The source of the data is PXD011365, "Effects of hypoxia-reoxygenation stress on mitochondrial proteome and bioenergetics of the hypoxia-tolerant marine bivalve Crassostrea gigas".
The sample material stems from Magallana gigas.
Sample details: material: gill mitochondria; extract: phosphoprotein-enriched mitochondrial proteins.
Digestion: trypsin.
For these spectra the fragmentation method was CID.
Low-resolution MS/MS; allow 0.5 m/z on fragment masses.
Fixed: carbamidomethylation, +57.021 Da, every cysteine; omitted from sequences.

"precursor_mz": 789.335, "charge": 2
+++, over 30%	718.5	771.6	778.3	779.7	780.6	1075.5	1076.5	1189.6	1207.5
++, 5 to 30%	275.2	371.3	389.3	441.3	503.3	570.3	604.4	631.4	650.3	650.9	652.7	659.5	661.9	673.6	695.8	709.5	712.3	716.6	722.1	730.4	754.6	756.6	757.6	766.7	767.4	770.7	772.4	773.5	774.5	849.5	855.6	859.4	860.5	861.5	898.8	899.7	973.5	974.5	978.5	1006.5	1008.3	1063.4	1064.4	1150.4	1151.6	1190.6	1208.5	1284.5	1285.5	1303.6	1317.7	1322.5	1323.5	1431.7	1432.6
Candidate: AAIDGSGM[Oxidation]ECEFFK (confidence 0.99)
Modified residues: oxidation on M8; Matched intensity: 38%; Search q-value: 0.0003
Assigned peaks: 371.3 [b(4)], 441.3 [y(3)], 570.3 [y(4)], 604.4 [y(10)^2], 661.9 [y(11)^2], 709.5 [y(12)-H2O^2], 712.3 [y(5)-H2O], 718.5 [y(12)^2], 730.4 [y(5)], 780.6 [precursor-H2O^2], 859.4 [y(6)], 1006.5 [y(7)], 1008.3 [b(10)], 1063.4 [y(8)], 1064.4 [y(8)+i], 1150.4 [y(9)], 1151.6 [y(9)+i], 1207.5 [y(10)], 1208.5 [y(10)+i], 1284.5 [b(12)], 1285.5 [b(12)+i], 1322.5 [y(11)], 1323.5 [y(11)+i], 1431.7 [b(13)], 1432.6 [b(13)+i]